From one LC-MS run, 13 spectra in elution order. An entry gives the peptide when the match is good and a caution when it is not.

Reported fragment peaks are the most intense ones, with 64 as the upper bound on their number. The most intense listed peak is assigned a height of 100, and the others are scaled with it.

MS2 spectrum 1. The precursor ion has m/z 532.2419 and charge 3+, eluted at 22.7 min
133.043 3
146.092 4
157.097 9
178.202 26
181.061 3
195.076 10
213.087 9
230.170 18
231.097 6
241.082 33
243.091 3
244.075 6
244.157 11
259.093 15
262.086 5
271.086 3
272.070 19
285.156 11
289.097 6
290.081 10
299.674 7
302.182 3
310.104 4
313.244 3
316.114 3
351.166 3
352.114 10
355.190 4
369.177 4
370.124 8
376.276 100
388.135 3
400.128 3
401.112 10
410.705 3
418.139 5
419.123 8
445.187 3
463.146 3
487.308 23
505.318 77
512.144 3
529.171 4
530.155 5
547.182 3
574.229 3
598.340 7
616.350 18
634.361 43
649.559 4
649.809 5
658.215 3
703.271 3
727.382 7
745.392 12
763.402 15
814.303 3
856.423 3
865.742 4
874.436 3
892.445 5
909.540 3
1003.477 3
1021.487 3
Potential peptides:
- GVQC[+57.0215]EEEEEEK[+229.1629]	very high
Calculated mass: 1593.7031 Da | Precursor error: +0.5 ppm | Organism: Mus musculus | Residues whose order the peaks leave open: G1-V2
Peak assignments: 376.276 (y1) | 505.318 (y2) | 634.361 (y3) | 763.402 (y4) | 892.445 (y5) | 1021.487 (y6) | 157.097 (b2) | 285.156 (b3) | 445.187 (b4) | 574.229 (b5) | 703.271 (b6) | 487.308 (y2-H2O) | 244.157 (y2-H2O^2) | 616.350 (y3-H2O) | 745.392 (y4-H2O) | 874.436 (y5-H2O) | 1003.477 (y6-H2O) | 814.303 (b7-H2O) | 231.097 (internal EE-CO) | 241.082 (internal EE-H2O) | 259.093 (internal EE) | 262.086 (internal C[+57.0215]E-CO) | 272.070 (internal C[+57.0215]E-H2O) | 289.097 (internal QC[+57.0215]) | 290.081 (internal C[+57.0215]E) | 370.124 (internal EEE-H2O) | 388.135 (internal EEE) | 400.128 (internal QC[+57.0215]E-H2O) | 401.112 (internal C[+57.0215]EE-H2O) | 418.139 (internal QC[+57.0215]E) | 419.123 (internal C[+57.0215]EE) | 547.182 (internal QC[+57.0215]EE) | 133.043 (immonium C(cam)) | 230.170 (cleaved tag)

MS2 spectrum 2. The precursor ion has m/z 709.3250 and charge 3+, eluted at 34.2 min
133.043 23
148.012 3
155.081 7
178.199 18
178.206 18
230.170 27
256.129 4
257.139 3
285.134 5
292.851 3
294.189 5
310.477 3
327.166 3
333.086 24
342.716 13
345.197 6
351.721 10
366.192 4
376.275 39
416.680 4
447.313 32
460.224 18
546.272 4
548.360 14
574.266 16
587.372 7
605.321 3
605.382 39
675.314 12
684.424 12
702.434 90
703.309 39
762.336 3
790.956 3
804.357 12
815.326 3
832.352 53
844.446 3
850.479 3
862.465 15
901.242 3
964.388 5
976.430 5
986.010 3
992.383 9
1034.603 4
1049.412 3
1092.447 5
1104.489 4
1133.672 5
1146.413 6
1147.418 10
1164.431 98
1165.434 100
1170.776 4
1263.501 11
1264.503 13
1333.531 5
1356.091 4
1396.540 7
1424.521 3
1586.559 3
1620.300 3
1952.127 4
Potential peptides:
- [+229.1629]-DDNEEC[+57.0215]GDVC[+57.0215]PGTAK[+229.1629] with an M+1 precursor	very high
Calculated mass: 2123.9505 Da | Organism: Mus musculus | Residues whose order the peaks leave open: none
Peak assignments: 376.275 (y1) | 447.313 (y2) | 548.360 (y3) | 605.382 (y4) | 702.434 (y5) | 351.721 (y5^2) | 862.465 (y6) | 345.197 (b1) | 460.224 (b2) | 574.266 (b3) | 703.309 (b4) | 832.352 (b5) | 992.383 (b6) | 1049.412 (b7) | 1164.431 (b8) | 1263.501 (b9) | 587.372 (y4-H2O) | 294.189 (y4-H2O^2) | 684.424 (y5-H2O) | 342.716 (y5-H2O^2) | 815.326 (b5-NH3) | 1146.413 (b8-H2O) | 546.272 (a3) | 675.314 (a4) | 804.357 (a5) | 964.388 (a6) | 155.081 (internal PG) | 256.129 (internal PGT) | 327.166 (internal PGTA) | 333.086 (internal C[+57.0215]GD) | 133.043 (immonium C(cam)) | 230.170 (cleaved tag) | 1147.418 (b8-H2O M+1) | 1165.434 (b8 M+1) | 1264.503 (b9 M+1)

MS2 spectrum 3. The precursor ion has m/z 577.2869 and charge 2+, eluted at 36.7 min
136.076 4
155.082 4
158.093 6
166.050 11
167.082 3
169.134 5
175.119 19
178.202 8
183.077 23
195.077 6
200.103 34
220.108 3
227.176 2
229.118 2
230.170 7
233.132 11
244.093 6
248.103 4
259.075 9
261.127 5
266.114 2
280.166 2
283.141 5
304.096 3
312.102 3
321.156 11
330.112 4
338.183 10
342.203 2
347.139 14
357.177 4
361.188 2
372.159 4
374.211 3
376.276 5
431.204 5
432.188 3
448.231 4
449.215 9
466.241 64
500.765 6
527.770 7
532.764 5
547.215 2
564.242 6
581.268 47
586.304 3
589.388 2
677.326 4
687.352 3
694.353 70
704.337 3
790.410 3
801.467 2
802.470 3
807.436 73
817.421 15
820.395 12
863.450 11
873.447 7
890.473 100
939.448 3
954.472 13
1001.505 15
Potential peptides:
- AQM[+15.9949]LLDQYR	very high
Calculated mass: 1152.5597 Da | Precursor error: -0.4 ppm | Organism: Mus musculus | Residues whose order the peaks leave open: A1-Q2
Peak assignments: 175.119 (y1) | 338.183 (y2) | 466.241 (y3) | 581.268 (y4) | 694.353 (y5) | 807.436 (y6) | 954.472 (y7) | 200.103 (b2) | 347.139 (b3) | 158.093 (y1-NH3) | 321.156 (y2-NH3) | 448.231 (y3-H2O) | 449.215 (y3-NH3) | 564.242 (y4-NH3) | 677.326 (y5-NH3) | 790.410 (y6-NH3) | 890.473 (y7-CH4SO) | 532.764 (y8-H2O^2) | 183.077 (b2-NH3) | 283.141 (b3-CH4SO) | 330.112 (b3-NH3) | 227.176 (internal LL) | 229.118 (internal LD) | 233.132 (internal M[+15.9949]L-CO) | 244.093 (internal DQ) | 261.127 (internal M[+15.9949]L) | 342.203 (internal LLD) | 357.177 (internal LDQ) | 374.211 (internal M[+15.9949]LL) | 136.076 (immonium Y)

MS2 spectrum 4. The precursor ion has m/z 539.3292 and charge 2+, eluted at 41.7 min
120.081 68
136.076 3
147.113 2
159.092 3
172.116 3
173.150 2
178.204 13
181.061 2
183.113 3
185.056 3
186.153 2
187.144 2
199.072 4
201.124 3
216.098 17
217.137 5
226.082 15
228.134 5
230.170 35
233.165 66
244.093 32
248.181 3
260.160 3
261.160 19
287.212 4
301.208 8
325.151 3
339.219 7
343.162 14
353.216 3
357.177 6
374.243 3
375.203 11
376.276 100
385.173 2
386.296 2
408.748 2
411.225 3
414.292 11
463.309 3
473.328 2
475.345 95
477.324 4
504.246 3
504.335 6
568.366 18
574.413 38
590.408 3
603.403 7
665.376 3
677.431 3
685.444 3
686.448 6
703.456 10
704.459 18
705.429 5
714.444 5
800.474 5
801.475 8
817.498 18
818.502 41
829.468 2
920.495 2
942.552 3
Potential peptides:
- FINEVVK[+229.1629]	very high
Calculated mass: 1076.6433 Da | Precursor error: +0.5 ppm | Organism: Mus musculus | Residues whose order the peaks leave open: F1-I2
Peak assignments: 376.276 (y1) | 475.345 (y2) | 574.413 (y3) | 703.456 (y4) | 817.498 (y5) | 261.160 (b2) | 375.203 (b3) | 504.246 (b4) | 685.444 (y4-H2O) | 800.474 (y5-NH3) | 233.165 (a2) | 216.098 (internal NE-CO) | 226.082 (internal NE-H2O) | 228.134 (internal IN) | 244.093 (internal NE) | 325.151 (internal NEV-H2O) | 343.162 (internal NEV) | 357.177 (internal INE) | 120.081 (immonium F) | 230.170 (cleaved tag)

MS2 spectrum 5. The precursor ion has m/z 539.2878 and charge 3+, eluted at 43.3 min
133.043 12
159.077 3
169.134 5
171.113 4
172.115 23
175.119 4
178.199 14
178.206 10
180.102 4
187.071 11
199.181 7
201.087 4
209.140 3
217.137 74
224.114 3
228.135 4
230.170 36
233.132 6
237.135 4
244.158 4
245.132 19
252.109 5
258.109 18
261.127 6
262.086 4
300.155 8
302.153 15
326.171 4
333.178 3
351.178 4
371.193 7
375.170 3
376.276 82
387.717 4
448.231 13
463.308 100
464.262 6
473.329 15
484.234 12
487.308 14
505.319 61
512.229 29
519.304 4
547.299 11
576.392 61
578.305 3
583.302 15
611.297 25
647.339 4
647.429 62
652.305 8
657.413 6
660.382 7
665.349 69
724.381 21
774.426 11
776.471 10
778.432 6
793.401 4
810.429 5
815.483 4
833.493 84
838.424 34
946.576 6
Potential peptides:
- M[+15.9949]LNHVLNIC[+57.0215]EK[+229.1629]	very high
Calculated mass: 1614.8425 Da | Precursor error: -0.6 ppm | Organism: Mus musculus | Residues whose order the peaks leave open: M1-L2
Peak assignments: 376.276 (y1) | 505.319 (y2) | 665.349 (y3) | 333.178 (y3^2) | 778.432 (y4) | 261.127 (b2) | 375.170 (b3) | 512.229 (b4) | 611.297 (b5) | 724.381 (b6) | 838.424 (b7) | 487.308 (y2-H2O) | 244.158 (y2-H2O^2) | 647.339 (y3-H2O) | 448.231 (b4-CH4SO) | 547.299 (b5-CH4SO) | 660.382 (b6-CH4SO) | 774.426 (b7-CH4SO) | 233.132 (a2) | 484.234 (a4) | 583.302 (a5) | 810.429 (a7) | 351.178 (internal NHV) | 464.262 (internal LNHV) | 133.043 (immonium C(cam)) | 230.170 (cleaved tag)

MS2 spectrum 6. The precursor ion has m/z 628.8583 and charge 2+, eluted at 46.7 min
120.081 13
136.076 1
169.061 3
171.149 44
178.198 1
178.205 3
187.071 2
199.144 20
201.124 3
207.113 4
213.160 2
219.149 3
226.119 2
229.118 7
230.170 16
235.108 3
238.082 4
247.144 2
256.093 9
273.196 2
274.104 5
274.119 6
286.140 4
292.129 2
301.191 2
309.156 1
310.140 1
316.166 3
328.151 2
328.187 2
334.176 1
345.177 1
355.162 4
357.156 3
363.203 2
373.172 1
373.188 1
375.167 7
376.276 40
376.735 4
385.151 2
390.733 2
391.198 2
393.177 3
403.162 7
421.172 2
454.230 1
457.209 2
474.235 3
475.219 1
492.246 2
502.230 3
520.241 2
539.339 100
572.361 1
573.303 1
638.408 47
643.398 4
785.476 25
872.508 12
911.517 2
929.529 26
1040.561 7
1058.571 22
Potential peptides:
- VVEGSFVYK[+229.1629]	very high
Calculated mass: 1255.7015 Da | Precursor error: +0.4 ppm | Organism: Mus musculus | Residues whose order the peaks leave open: none
Peak assignments: 376.276 (y1) | 539.339 (y2) | 638.408 (y3) | 785.476 (y4) | 872.508 (y5) | 929.529 (y6) | 1058.571 (y7) | 199.144 (b2) | 328.187 (b3) | 911.517 (y6-H2O) | 1040.561 (y7-H2O) | 454.230 (b5-H2O) | 171.149 (a2) | 169.061 (internal EG-H2O) | 187.071 (internal EG) | 201.124 (internal VE-CO) | 207.113 (internal SF-CO) | 219.149 (internal FV-CO) | 229.118 (internal VE) | 235.108 (internal SF) | 247.144 (internal FV) | 256.093 (internal EGS-H2O) | 274.104 (internal EGS) | 274.119 (internal GSF-H2O) | 286.140 (internal VEG) | 292.129 (internal GSF) | 316.166 (internal SFV-H2O) | 334.176 (internal SFV) | 373.172 (internal VEGS) | 391.198 (internal GSFV) | 421.172 (internal EGSF) | 120.081 (immonium F) | 136.076 (immonium Y) | 230.170 (cleaved tag)

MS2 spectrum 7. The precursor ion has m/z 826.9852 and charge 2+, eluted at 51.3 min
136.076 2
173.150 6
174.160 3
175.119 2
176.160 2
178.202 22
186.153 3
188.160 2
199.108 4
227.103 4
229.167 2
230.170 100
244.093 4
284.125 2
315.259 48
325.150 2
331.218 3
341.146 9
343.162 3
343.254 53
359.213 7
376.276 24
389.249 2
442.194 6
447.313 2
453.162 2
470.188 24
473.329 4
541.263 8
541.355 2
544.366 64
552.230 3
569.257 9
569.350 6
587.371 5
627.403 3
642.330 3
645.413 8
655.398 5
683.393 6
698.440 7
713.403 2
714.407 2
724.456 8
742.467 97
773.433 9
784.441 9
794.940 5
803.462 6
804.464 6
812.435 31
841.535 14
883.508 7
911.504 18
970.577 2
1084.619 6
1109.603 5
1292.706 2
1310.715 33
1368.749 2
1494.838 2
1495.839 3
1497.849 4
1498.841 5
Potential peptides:
- [+229.1629]-IPENEVPTPAK[+229.1629]	very high
Calculated mass: 1651.9551 Da | Precursor error: +0.5 ppm | Organism: Mus musculus | Residues whose order the peaks leave open: P2-E3
Peak assignments: 376.276 (y1) | 447.313 (y2) | 544.366 (y3) | 645.413 (y4) | 742.467 (y5) | 841.535 (y6) | 970.577 (y7) | 1084.619 (y8) | 1310.715 (y10) | 343.254 (b1) | 569.350 (b3) | 683.393 (b4) | 812.435 (b5) | 911.504 (b6) | 1109.603 (b8) | 627.403 (y4-H2O) | 724.456 (y5-H2O) | 1292.706 (y10-H2O) | 315.259 (a1) | 541.355 (a3) | 655.398 (a4) | 784.441 (a5) | 883.508 (a6) | 199.108 (internal PT) | 227.103 (internal PE) | 244.093 (internal EN) | 325.150 (internal NEV-H2O) | 341.146 (internal PEN) | 343.162 (internal NEV) | 470.188 (internal PENE) | 569.257 (internal PENEV) | 230.170 (cleaved tag)

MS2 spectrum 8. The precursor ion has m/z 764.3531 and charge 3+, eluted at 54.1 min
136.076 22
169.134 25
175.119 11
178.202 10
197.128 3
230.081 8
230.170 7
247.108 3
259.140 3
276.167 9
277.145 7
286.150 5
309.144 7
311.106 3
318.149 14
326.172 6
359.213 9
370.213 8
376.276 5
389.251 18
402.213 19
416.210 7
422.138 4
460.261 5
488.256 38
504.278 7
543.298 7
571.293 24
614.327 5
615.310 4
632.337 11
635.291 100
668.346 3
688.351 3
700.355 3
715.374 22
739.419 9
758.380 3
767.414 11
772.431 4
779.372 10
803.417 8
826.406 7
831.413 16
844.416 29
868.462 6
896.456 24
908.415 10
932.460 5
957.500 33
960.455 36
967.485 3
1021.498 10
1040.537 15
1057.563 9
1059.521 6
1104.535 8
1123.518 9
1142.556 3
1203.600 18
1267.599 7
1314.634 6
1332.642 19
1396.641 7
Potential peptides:
- [+229.1629]-EEM[+15.9949]PVEYM[+31.9898]LEMQDITR	low
- [+229.1629]-EEM[+15.9949]PVEYMLEM[+31.9898]QDITR	low
Organism: Mus musculus
Peak assignments (first sequence): 175.119 (y1) | 276.167 (y2) | 389.251 (y3) | 504.278 (y4) | 632.337 (y5) | 359.213 (b1) | 488.256 (b2) | 635.291 (b3) | 831.413 (b5) | 960.455 (b6) | 1123.518 (b7) | 259.140 (y2-NH3) | 614.327 (y5-H2O) | 615.310 (y5-NH3) | 571.293 (b3-CH4SO) | 668.346 (b4-CH4SO) | 767.414 (b5-CH4SO) | 896.456 (b6-CH4SO) | 1059.521 (b7-CH4SO) | 460.261 (a2) | 803.417 (a5) | 932.460 (a6) | 326.172 (internal PVE) | 136.076 (immonium Y) | 230.170 (cleaved tag)

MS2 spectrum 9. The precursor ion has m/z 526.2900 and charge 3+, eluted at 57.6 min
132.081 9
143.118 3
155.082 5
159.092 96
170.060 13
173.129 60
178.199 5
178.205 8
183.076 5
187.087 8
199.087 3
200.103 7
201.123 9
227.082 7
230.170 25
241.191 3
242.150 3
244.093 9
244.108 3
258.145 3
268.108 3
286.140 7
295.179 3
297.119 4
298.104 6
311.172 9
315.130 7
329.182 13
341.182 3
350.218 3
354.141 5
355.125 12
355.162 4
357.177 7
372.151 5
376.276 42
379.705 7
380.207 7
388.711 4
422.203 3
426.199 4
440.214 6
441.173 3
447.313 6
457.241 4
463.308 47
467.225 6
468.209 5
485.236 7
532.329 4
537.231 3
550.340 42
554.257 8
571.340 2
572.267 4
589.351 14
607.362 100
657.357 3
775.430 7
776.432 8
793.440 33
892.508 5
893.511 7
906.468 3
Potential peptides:
- SIQADGLVWGSSK[+229.1629]	very high
Calculated mass: 1575.8460 Da | Precursor error: +1.4 ppm | Residues whose order the peaks leave open: S1-I2, A4-G6
Peak assignments: 376.276 (y1) | 463.308 (y2) | 550.340 (y3) | 607.362 (y4) | 793.440 (y5) | 892.508 (y6) | 201.123 (b2) | 329.182 (b3) | 572.267 (b6) | 532.329 (y3-H2O) | 589.351 (y4-H2O) | 295.179 (y4-H2O^2) | 775.430 (y5-H2O) | 388.711 (y5-NH3^2) | 311.172 (b3-H2O) | 554.257 (b6-H2O) | 173.129 (a2) | 200.103 (internal QA) | 242.150 (internal IQ) | 244.093 (internal ADG) | 244.108 (internal WG) | 286.140 (internal DGL) | 315.130 (internal QAD) | 357.177 (internal ADGL) | 372.151 (internal QADG) | 159.092 (immonium W) | 230.170 (cleaved tag)

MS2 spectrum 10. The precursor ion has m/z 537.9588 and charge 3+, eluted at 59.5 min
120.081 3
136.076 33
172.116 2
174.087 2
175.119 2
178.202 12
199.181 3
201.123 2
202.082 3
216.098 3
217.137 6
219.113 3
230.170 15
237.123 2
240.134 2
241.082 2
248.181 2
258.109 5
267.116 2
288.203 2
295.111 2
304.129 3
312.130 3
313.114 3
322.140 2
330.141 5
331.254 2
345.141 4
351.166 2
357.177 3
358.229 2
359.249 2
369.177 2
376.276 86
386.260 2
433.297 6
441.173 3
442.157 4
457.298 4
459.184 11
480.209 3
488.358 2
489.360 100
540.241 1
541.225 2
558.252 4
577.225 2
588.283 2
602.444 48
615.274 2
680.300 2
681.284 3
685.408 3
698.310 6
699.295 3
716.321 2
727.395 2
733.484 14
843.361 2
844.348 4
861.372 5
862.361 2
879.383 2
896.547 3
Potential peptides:
- NSQEVGTYMLLK[+229.1629]	very high
Calculated mass: 1610.8541 Da | Precursor error: +0.3 ppm | Organism: Mus musculus | Residues whose order the peaks leave open: N1-S2
Peak assignments: 376.276 (y1) | 489.360 (y2) | 602.444 (y3) | 733.484 (y4) | 896.547 (y5) | 202.082 (b2) | 330.141 (b3) | 459.184 (b4) | 558.252 (b5) | 615.274 (b6) | 716.321 (b7) | 879.383 (b8) | 359.249 (y1-NH3) | 312.130 (b3-H2O) | 313.114 (b3-NH3) | 441.173 (b4-H2O) | 442.157 (b4-NH3) | 540.241 (b5-H2O) | 541.225 (b5-NH3) | 698.310 (b7-H2O) | 699.295 (b7-NH3) | 861.372 (b8-H2O) | 862.361 (b8-NH3) | 174.087 (a2) | 216.098 (internal SQ) | 258.109 (internal QE) | 267.116 (internal YM-CO) | 295.111 (internal YM) | 304.129 (internal GTY-H2O) | 322.140 (internal GTY) | 345.141 (internal SQE) | 357.177 (internal QEV) | 136.076 (immonium Y) | 230.170 (cleaved tag)

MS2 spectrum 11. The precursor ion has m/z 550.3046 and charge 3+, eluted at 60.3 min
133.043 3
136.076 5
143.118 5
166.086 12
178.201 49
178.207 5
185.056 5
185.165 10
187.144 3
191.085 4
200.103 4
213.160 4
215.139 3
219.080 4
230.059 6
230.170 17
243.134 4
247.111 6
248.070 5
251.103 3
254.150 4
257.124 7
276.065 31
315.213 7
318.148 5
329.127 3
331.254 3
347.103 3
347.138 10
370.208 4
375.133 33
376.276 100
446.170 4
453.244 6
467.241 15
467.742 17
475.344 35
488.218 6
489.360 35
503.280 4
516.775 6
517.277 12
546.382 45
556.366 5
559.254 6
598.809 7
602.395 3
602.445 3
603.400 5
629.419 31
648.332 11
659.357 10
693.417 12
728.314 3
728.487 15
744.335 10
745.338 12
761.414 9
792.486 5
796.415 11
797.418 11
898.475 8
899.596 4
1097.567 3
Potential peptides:
- C[+57.0215]DVIAQGIVM[+15.9949]AVK[+229.1629]	very high
Calculated mass: 1647.8891 Da | Precursor error: +1.7 ppm | Organism: Mus musculus | Residues whose order the peaks leave open: C1-D2, Q6-G7
Peak assignments: 376.276 (y1) | 475.344 (y2) | 546.382 (y3) | 693.417 (y4) | 792.486 (y5) | 276.065 (b2) | 375.133 (b3) | 488.218 (b4) | 559.254 (b5) | 744.335 (b7) | 629.419 (y4-CH4SO) | 728.487 (y5-CH4SO) | 133.043 (a1) | 248.070 (a2) | 347.138 (a3) | 185.165 (internal VI-CO) | 191.085 (internal M[+15.9949]A-CO) | 200.103 (internal AQ) | 213.160 (internal VI) | 219.080 (internal M[+15.9949]A) | 247.111 (internal VM[+15.9949]) | 257.124 (internal AQG) | 318.148 (internal VM[+15.9949]A) | 370.208 (internal IAQG) | 230.170 (cleaved tag)

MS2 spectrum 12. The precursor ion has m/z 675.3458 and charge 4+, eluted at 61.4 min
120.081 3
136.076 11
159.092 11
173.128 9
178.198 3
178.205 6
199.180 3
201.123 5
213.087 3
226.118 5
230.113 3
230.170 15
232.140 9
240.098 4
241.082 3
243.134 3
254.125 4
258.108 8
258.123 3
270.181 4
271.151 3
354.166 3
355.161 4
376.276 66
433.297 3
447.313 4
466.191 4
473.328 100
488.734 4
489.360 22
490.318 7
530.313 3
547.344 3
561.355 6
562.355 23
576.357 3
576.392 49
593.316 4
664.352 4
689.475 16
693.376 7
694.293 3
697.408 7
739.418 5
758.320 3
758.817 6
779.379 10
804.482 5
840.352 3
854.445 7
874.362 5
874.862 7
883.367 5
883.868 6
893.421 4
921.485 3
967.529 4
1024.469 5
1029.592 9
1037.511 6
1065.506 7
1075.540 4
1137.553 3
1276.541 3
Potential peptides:
- NRPPGAADNTAWAVM[+15.9949]TPQELWK[+229.1629]	high
Calculated mass: 2697.3536 Da | Precursor error: +0.2 ppm | Organism: Mus musculus | Residues whose order the peaks leave open: N1-R2, P3-A6, T10-A11, W12-T16, P17-Q18, E19-L20
Peak assignments: 376.276 (y1) | 562.355 (y2) | 804.482 (y4) | 1029.592 (y6) | 271.151 (b2) | 593.316 (b6) | 664.352 (b7) | 779.379 (b8) | 893.421 (b9) | 1065.506 (b11) | 254.125 (b2-NH3) | 488.734 (b10-H2O^2) | 1037.511 (a11) | 226.118 (internal PGA) | 258.108 (internal AAD) | 355.161 (internal PQE) | 159.092 (immonium W) | 230.170 (cleaved tag)

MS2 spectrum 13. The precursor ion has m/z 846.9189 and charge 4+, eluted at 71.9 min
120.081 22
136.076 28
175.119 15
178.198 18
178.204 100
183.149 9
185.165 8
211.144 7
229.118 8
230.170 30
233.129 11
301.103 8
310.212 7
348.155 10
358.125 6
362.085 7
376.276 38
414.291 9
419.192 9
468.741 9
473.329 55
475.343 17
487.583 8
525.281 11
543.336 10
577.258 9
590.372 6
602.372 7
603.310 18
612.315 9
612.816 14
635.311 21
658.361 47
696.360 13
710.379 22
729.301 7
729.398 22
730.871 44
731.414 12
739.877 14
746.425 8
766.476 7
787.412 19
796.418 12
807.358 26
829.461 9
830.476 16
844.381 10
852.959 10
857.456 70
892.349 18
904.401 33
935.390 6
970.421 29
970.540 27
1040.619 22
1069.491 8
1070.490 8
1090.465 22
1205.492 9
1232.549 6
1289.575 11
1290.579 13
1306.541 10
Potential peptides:
- [+229.1629]-AQGSHPELSSPASILIM[+15.9949]LTDGEPTEGETDR with an M+1 precursor	very high
Calculated mass: 3382.6401 Da | Organism: Mus musculus | Residues whose order the peaks leave open: A1-H5, P6-E7, P11-A12, I16-L18, G21-E22, P23-E25, G26-D29
Peak assignments: 175.119 (y1) | 577.258 (y5) | 904.401 (y8) | 1090.465 (y10) | 1205.492 (y11) | 1306.541 (y12) | 710.379 (b5) | 468.741 (b7^2) | 525.281 (b8^2) | 612.315 (b10^2) | 696.360 (b12^2) | 739.877 (b13^2) | 796.418 (b14^2) | 852.959 (b15^2) | 603.310 (b10-H2O^2) | 730.871 (b13-H2O^2) | 787.412 (b14-H2O^2) | 230.170 (cleaved tag) | 612.816 (b10^2 M+1)

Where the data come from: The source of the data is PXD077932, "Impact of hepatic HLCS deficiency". Sample species: Mus musculus. Sample conditions: run type: fraction series; material: liver; genotype: Hlcs floxed; time: 24 h fasted; tmt mix: eGFP-injected control and iCre-injected Hlcs liver knockout; fraction: 13. The proteins underwent trypsin digestion. Spectra were acquired by HCD fragmentation; the instrument was Orbitrap Fusion Lumos.